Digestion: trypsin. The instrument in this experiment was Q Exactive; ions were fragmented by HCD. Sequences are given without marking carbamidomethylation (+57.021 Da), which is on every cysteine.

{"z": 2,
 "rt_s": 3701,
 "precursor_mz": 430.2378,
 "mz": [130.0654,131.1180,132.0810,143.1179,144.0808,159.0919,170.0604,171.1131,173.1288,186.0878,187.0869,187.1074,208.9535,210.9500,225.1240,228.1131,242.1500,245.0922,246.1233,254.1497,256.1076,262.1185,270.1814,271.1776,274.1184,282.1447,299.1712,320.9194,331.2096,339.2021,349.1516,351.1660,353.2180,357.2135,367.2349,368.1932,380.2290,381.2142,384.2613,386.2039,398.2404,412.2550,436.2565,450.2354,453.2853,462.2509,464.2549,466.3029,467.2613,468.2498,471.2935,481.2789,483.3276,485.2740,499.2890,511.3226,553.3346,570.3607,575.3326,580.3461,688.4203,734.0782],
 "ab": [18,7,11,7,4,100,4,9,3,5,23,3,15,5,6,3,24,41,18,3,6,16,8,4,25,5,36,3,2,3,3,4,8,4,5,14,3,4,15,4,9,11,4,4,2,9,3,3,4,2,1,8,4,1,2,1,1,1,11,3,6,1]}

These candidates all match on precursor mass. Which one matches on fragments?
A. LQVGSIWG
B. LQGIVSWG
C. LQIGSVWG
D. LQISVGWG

B: LQGIVSWG. b and y ions matched in the spectrum: 4 for A, 6 for B, 4 for C and 2 for D.

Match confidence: 85%
Competing matches: LQGLVSWG [5%]; IQGIVSWG [5%]
Marked peaks (first sequence): 262.12 y(2) +WG, 349.15 y(3) +S, 242.15 b(2) +LQ, 299.17 b(3) +G, 412.26 b(4) +I, 511.32 b(5) +V, 225.12 b(2)-17, 282.14 b(3)-17, 580.35 b(6)-18, 271.18 a(3), 384.26 a(4), 483.33 a(5), 270.18 GIV internal, 357.21 GIVS internal, 398.24 QGIV internal, 159.09 imm(W)